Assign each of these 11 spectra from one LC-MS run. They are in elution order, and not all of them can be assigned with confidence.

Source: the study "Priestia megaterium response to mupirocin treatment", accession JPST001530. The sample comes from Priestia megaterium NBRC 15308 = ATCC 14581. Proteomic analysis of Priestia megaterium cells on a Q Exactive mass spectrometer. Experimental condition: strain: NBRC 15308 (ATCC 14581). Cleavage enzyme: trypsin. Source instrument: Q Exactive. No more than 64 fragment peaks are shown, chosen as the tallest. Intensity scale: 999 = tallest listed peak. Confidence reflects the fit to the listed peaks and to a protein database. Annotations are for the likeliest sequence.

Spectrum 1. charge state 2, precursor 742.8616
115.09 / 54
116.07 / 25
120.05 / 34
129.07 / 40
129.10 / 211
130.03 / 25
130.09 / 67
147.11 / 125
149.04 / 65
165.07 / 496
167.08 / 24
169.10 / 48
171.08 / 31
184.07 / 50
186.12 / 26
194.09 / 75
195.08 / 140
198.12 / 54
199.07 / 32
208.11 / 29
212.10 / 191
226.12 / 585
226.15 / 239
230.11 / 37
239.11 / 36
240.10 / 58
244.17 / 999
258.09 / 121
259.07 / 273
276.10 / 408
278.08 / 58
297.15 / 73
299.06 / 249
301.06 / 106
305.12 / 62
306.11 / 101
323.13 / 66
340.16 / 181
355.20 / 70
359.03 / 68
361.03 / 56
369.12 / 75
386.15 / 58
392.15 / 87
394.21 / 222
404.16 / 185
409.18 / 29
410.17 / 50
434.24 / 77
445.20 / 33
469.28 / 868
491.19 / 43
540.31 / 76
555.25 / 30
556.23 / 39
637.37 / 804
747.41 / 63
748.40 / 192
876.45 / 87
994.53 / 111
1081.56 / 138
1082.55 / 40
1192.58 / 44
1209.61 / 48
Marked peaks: 244.17 is y2 | 469.28 is y4 | 637.37 is y6 | 226.12 is internal QP | 276.10 is b2 | 259.07 is b2-NH3 | 226.15 is y2-H2O | 394.21 is internal QPAP | 129.10 is y1-H2O | 748.40 is y7-NH3 | 212.10 is b2-CH4SO | 404.16 is b3 | 340.16 is b3-CH4SO | 1081.56 is y10 | 147.11 is y1 | 258.09 is b2-H2O | 994.53 is y9 | 876.45 is y8-NH3 | 540.31 is y5 | 297.15 is internal QPA | 355.20 is y3-NH3 | 130.09 is y1-NH3 | 386.15 is b3-H2O | 198.12 is internal QP-CO | 1209.61 is y11 | 169.10 is internal PA | 1192.58 is y11-NH3 | 491.19 is b4 | 230.11 is internal TQ | 120.05 is a1 | 445.20 is internal QQST
First choice: M[+15.9949]QQSTQQPAPQPK [0.99]
Calculated mass: 1483.7089 Da | Mass error: -0.2 ppm | Intensity explained: 73% | Protein's organism: Priestia megaterium | Stretches of unproven order: M1-Q2, T5-Q7, P10-Q11

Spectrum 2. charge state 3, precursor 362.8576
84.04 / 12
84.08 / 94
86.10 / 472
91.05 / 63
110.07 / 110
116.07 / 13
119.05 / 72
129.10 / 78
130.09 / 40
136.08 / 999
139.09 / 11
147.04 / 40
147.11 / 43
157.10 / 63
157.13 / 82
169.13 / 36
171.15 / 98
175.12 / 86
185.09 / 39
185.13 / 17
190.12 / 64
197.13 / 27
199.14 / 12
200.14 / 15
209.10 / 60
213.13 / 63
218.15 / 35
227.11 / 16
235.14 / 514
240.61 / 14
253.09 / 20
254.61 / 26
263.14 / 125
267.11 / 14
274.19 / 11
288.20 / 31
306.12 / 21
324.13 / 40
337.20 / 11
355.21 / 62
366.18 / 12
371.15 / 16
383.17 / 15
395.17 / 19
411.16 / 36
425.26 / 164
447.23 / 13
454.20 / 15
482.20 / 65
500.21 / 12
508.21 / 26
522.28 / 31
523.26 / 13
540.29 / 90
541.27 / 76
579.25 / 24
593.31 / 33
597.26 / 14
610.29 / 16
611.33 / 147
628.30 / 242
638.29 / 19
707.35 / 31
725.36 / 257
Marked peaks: 136.08 is imm(Y) | 235.14 is a2 | 725.36 is y7 | 628.30 is y6 | 263.14 is b2 | 110.07 is imm(H) | 171.15 is internal VV-CO | 84.08 is imm(K-NH3) | 129.10 is y1-H2O | 541.27 is y5 | 157.10 is internal PS-CO | 355.21 is y3 | 209.10 is internal HA | 147.11 is y1 | 324.13 is internal GEH | 130.09 is y1-NH3 | 185.09 is internal PS | 411.16 is internal SGEH | 169.13 is internal VP-CO | 218.15 is y2 | 707.35 is y7-H2O | 197.13 is internal VP | 508.21 is internal PSGEH | 579.25 is internal PSGEHA | 306.12 is internal GEH-H2O | 395.17 is internal GEHA | 610.29 is y6-H2O | 371.15 is internal PSGE | 200.14 is y2-H2O | 267.11 is internal EH | 523.26 is y5-H2O | 84.04 is imm(E-H2O) | 199.14 is internal VV | 337.20 is y3-H2O
First choice: YVVPSGEHAK [0.99]
Calculated mass: 1085.5506 Da | Mass error: +0.4 ppm | Intensity explained: 66% | Protein's organism: Priestia megaterium | Stretches of unproven order: Y1-V2, G6-E7

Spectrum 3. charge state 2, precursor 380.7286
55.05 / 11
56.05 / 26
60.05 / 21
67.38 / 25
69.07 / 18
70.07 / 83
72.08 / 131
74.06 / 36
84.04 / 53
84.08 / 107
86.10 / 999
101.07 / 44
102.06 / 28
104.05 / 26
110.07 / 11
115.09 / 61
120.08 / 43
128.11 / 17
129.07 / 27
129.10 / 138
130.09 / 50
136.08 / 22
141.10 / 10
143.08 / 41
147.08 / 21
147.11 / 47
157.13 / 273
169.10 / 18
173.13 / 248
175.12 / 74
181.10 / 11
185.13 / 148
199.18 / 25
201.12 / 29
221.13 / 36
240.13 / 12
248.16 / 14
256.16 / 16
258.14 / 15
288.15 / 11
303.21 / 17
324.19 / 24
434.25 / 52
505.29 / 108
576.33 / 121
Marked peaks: 86.10 is imm(L/I) | 157.13 is a2 | 185.13 is b2 | 576.33 is y5 | 84.08 is imm(K-NH3) | 175.12 is y1 | 115.09 is internal AA-CO | 143.08 is internal AA | 104.05 is imm(M) | 324.19 is y6++
First choice: IAKMAAR [0.75]

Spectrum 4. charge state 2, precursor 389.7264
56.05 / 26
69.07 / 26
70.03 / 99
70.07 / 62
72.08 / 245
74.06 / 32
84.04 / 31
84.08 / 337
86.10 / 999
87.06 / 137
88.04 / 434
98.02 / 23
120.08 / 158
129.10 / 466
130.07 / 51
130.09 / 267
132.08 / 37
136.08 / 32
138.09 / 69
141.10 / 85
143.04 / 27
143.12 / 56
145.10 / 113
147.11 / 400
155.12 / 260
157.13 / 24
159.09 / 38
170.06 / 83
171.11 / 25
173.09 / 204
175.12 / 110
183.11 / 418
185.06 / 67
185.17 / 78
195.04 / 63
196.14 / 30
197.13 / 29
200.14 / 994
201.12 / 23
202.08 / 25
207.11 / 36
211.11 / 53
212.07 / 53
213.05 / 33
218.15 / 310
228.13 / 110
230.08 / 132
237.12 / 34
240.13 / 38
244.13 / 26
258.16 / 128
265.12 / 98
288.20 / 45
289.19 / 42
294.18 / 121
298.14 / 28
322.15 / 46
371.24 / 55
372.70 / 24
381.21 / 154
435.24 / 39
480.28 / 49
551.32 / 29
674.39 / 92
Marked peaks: 86.10 is imm(L/I) | 200.14 is a2 | 129.10 is y1-H2O | 147.11 is y1 | 84.08 is imm(K-NH3) | 130.09 is y1-NH3 | 72.08 is imm(V) | 120.08 is imm(F) | 381.21 is y3 | 87.06 is a1 | 294.18 is y2 | 228.13 is b2 | 143.12 is internal AV-CO | 211.11 is b2-NH3 | 480.28 is y4 | 551.32 is y5 | 171.11 is internal AV
First choice: NLAVSFK [0.99]
Calculated mass: 777.4385 Da | Mass error: -0.3 ppm | Intensity explained: 54% | Protein's organism: Priestia megaterium | Stretches of unproven order: N1-L2

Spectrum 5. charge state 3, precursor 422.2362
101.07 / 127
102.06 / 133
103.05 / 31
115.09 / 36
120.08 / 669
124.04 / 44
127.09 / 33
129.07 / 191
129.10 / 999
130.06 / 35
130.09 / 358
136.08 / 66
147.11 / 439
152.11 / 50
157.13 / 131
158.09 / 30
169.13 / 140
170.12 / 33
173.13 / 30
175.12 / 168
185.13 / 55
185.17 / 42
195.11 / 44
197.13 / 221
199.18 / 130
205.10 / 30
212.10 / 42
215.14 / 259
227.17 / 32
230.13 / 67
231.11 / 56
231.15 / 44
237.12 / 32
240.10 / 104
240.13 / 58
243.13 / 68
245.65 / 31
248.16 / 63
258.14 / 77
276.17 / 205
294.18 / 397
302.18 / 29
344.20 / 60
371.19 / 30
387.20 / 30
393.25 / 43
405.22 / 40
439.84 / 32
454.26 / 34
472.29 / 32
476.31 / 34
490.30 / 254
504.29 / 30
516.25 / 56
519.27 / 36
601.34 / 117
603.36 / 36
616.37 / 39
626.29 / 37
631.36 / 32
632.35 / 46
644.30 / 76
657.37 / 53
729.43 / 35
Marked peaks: 129.10 is y1-H2O | 120.08 is imm(F) | 147.11 is y1 | 294.18 is y2 | 130.09 is y1-NH3 | 215.14 is a2 | 490.30 is y4 | 197.13 is y3++ | 276.17 is y2-H2O | 102.06 is imm(E) | 101.07 is imm(Q) | 601.34 is y5-H2O | 258.14 is internal KE | 243.13 is b2 | 344.20 is internal PVF | 240.13 is internal KE-H2O | 393.25 is y3 | 729.43 is y6-H2O | 454.26 is internal KEPV | 472.29 is y4-H2O | 245.65 is y4++ | 371.19 is b3
First choice: LEQFKEPVFK [0.99]
Calculated mass: 1263.6863 Da | Mass error: +0.4 ppm | Intensity explained: 66% | Protein's organism: Priestia megaterium | Stretches of unproven order: L1-E2, F4-E6

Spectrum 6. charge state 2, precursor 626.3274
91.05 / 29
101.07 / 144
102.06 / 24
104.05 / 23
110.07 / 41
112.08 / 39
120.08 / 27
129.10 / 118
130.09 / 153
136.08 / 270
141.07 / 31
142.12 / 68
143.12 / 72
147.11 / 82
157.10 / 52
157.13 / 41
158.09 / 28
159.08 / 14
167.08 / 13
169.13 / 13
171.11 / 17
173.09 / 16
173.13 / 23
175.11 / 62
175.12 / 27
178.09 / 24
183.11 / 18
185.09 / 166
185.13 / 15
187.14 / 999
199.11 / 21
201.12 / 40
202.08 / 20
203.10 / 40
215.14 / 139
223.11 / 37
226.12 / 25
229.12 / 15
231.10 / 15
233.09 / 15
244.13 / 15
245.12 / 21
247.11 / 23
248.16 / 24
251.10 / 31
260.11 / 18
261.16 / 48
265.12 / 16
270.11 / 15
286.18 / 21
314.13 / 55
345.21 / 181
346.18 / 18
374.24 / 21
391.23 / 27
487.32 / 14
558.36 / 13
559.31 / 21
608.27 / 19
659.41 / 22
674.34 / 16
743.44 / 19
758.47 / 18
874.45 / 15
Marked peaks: 187.14 is a2 | 136.08 is imm(Y) | 345.21 is y3 | 130.09 is y1-NH3 | 215.14 is b2 | 129.10 is y1-H2O | 147.11 is y1 | 314.13 is internal DPT | 201.12 is internal SL | 223.11 is internal YS-CO | 251.10 is internal YS | 248.16 is y2 | 173.13 is internal SL-CO | 199.11 is internal PT | 559.31 is y5 | 183.11 is internal SL-H2O | 171.11 is internal PT-CO | 674.34 is y6 | 229.12 is internal LD | 874.45 is y8 | 233.09 is internal YS-H2O
First choice: TIYSLDVDPTK [0.99]
Calculated mass: 1250.6394 Da | Mass error: +0.6 ppm | Intensity explained: 62% | Protein's organism: Priestia megaterium | Stretches of unproven order: T1-I2, S4-L5, V7-D8
Probably co-isolated: TTEYVTAILNK (2+, m/z 626.84): 203.10 is b2 | 261.16 is y2 | 374.24 is y3 | 487.32 is y4 | 558.36 is y5 | 659.41 is y6

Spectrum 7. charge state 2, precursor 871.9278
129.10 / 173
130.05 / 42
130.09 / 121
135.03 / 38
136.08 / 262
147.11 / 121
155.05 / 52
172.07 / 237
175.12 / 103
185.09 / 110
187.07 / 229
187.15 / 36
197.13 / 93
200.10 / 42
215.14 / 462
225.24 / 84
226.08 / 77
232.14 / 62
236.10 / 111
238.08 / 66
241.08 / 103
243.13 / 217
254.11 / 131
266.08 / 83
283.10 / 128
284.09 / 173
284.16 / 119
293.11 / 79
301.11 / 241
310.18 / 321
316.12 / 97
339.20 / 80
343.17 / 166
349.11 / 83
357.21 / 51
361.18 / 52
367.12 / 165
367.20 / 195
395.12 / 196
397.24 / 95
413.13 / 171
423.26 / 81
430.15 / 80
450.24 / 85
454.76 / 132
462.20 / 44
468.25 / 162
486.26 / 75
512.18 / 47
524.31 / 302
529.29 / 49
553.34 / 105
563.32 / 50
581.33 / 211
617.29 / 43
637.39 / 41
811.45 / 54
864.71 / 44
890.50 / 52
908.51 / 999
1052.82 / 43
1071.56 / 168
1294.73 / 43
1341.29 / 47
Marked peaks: 908.51 is y8 | 215.14 is a2 | 310.18 is y2 | 524.31 is y4 | 136.08 is imm(Y) | 301.11 is internal ENG | 243.13 is b2 | 129.10 is y1-H2O | 1071.56 is y9 | 454.76 is y8++ | 283.10 is internal ENG-H2O | 130.09 is y1-NH3 | 147.11 is y1 | 316.12 is internal GEE | 423.26 is y3 | 430.15 is internal ENGE | 486.26 is internal PSSIT | 811.45 is y7 | 890.50 is y8-H2O | 637.39 is y5
First choice: IENGEEYPSSITLYK [0.99]
Calculated mass: 1741.8410 Da | Mass error: +0.0 ppm | Intensity explained: 49% | Protein's organism: Priestia megaterium | Stretches of unproven order: I1-E2, N3-E6

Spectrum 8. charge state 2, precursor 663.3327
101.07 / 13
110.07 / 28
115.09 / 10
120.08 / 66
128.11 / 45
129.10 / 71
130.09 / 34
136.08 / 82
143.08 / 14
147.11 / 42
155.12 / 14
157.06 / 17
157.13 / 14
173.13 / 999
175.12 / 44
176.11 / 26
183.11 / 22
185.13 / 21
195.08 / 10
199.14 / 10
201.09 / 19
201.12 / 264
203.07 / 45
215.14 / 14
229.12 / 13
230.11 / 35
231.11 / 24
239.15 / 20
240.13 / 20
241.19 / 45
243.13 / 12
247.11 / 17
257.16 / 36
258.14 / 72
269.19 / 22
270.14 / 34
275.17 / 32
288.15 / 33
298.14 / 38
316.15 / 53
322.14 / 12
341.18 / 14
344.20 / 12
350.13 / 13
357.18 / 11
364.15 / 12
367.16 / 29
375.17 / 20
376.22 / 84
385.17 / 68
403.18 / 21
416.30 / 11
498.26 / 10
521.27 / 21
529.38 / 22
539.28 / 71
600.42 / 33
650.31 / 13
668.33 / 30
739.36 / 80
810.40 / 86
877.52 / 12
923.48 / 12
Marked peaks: 173.13 is a2 | 201.12 is b2 | 810.40 is y7 | 376.22 is y3 | 136.08 is imm(Y) | 739.36 is y6 | 258.14 is y2-NH3 | 129.10 is y1-H2O | 539.28 is y4 | 385.17 is b4-H2O | 316.15 is internal LSD | 203.07 is internal SD | 147.11 is y1 | 298.14 is internal LSD-H2O | 257.16 is y2-H2O | 230.11 is internal TQ | 270.14 is b3-H2O | 130.09 is y1-NH3 | 288.15 is b3 | 275.17 is y2 | 668.33 is y5 | 183.11 is b2-H2O | 185.13 is internal LA | 403.18 is b4 | 521.27 is y4-H2O | 201.09 is internal AE | 157.13 is internal LA-CO | 143.08 is internal AA | 650.31 is y5-H2O | 101.07 is imm(Q) | 229.12 is internal DL | 364.15 is internal AEY | 923.48 is y8 | 115.09 is internal AA-CO | 498.26 is b5-H2O
First choice: SLSDLAAEYTQK [0.99]
Calculated mass: 1324.6511 Da | Mass error: -0.2 ppm | Intensity explained: 80% | Protein's organism: Priestia megaterium | Stretches of unproven order: S1-L2
Probably co-isolated: FTLVHNGVIENYAILKR (3+, m/z 663.04): 175.12 is y1 | 416.30 is y3 | 529.38 is y4 | 600.42 is y5 | 877.52 is y7

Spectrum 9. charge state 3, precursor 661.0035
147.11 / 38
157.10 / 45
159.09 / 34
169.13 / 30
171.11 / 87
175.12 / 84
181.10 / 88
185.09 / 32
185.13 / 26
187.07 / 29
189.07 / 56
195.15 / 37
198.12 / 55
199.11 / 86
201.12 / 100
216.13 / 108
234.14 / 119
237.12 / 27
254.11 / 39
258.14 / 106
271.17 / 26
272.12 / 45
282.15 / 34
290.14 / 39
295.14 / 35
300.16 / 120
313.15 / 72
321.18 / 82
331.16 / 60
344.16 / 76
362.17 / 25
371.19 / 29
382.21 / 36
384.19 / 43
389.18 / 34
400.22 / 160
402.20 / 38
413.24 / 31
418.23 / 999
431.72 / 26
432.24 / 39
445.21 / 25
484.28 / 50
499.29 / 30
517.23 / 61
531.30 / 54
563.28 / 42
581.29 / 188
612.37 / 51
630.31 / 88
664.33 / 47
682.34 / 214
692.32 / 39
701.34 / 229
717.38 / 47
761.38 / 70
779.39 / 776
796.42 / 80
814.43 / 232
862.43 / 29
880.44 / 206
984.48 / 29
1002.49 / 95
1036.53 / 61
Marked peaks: 418.23 is y4 | 779.39 is y7 | 814.43 is b8 | 701.34 is b7 | 682.34 is y6 | 880.44 is y8 | 581.29 is y5 | 400.22 is y4-H2O | 300.16 is internal ADL | 234.14 is y2 | 216.13 is y2-H2O | 258.14 is internal GVT | 201.12 is internal VT | 1002.49 is b10 | 181.10 is internal TP-H2O | 630.31 is b6 | 171.11 is internal TP-CO | 199.11 is internal TP | 321.18 is y3 | 796.42 is b8-H2O | 344.16 is internal PTY-H2O | 313.15 is b3-H2O | 761.38 is y7-H2O | 1036.53 is y10 | 517.23 is b5 | 331.16 is b3 | 189.07 is internal MG | 664.33 is y6-H2O | 272.12 is internal PSS | 157.10 is internal GV | 384.19 is b4-H2O | 563.28 is y5-H2O | 254.11 is internal PSS-H2O | 147.11 is y1 | 402.20 is b4 | 282.15 is y5-H2O++ | 389.18 is internal MGVT | 185.09 is internal PS | 413.24 is internal DLAL | 862.43 is y8-H2O | 984.48 is b10-H2O | 187.07 is internal AD | 371.19 is internal ADLA | 185.13 is internal LA | 431.72 is y8-H2O++ | 362.17 is internal PTY
First choice: DSKADLALMGVTPTYPSSK [0.99]
Calculated mass: 1979.9874 Da | Mass error: +0.6 ppm | Intensity explained: 88% | Protein's organism: Priestia megaterium | Stretches of unproven order: D1-K3

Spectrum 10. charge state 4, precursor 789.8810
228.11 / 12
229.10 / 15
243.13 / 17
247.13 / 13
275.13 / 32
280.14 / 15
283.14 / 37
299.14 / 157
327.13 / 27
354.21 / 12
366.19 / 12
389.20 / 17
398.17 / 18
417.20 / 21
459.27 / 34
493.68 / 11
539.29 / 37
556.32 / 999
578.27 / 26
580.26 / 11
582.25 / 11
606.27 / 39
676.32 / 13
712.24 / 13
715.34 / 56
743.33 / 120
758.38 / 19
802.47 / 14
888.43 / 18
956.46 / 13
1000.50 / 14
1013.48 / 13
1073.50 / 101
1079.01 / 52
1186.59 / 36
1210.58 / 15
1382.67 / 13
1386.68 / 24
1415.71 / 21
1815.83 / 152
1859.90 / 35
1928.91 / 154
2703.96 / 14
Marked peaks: 556.32 is y5 | 299.14 is a2 | 1928.91 is b16 | 1815.83 is b15 | 743.33 is b6 | 715.34 is a6 | 1079.01 is b18++ | 606.27 is b5 | 283.14 is internal PGQ | 539.29 is y5-NH3 | 459.27 is y4 | 275.13 is internal HH | 327.13 is b2 | 578.27 is a5 | 417.20 is internal AAHH | 1415.71 is y25++ | 758.38 is y7 | 398.17 is b3 | 243.13 is internal LE | 280.14 is internal AAH | 229.10 is internal MP | 1210.58 is y11-H2O | 1000.50 is y9 | 956.46 is b16-NH3++ | 247.13 is internal HH-CO | 1013.48 is b17++
First choice: YYAAHHPFTMPVREDLPMLESDPGQVR [0.90]
Calculated mass: 3155.4957 Da | Mass error: -0.3 ppm | Intensity explained: 85% | Protein's organism: Priestia megaterium | Stretches of unproven order: A4-H5, P7-D15, L19-E20, S21-D22, G24-R27

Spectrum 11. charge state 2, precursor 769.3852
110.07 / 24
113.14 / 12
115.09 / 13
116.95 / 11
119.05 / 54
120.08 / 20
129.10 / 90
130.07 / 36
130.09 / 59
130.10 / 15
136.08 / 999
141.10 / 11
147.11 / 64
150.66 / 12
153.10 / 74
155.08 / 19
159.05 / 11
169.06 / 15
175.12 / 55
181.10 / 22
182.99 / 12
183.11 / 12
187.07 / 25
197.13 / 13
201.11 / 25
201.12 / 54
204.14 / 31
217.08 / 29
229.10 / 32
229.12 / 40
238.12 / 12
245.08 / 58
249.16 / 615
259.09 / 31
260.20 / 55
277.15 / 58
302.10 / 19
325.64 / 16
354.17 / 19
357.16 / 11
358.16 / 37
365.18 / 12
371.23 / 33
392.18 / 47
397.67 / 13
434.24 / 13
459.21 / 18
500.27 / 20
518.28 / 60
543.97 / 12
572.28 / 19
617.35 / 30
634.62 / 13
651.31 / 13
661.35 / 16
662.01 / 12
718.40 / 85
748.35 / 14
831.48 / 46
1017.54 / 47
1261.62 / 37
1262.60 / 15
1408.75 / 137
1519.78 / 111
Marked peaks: 136.08 is imm(Y) | 249.16 is a2 | 129.10 is y1-H2O | 718.40 is y6 | 147.11 is y1 | 518.28 is y4 | 130.09 is y1-NH3 | 277.15 is b2 | 245.08 is internal DE | 260.20 is y2 | 201.12 is internal TV | 1017.54 is y9 | 392.18 is b3 | 831.48 is y7 | 229.12 is internal LD | 1261.62 is y11 | 358.16 is internal LDE | 371.23 is y3-H2O | 259.09 is internal EE | 617.35 is y5 | 217.08 is internal DE-CO | 187.07 is internal EG | 500.27 is y4-H2O | 302.10 is internal DEG | 169.06 is internal EG-H2O | 183.11 is internal TV-H2O
First choice: YLDEGELTVEELK [0.99]
Calculated mass: 1536.7559 Da | Mass error: -0.0 ppm | Intensity explained: 73% | Protein's organism: Priestia megaterium | Stretches of unproven order: Y1-L2, G5-E6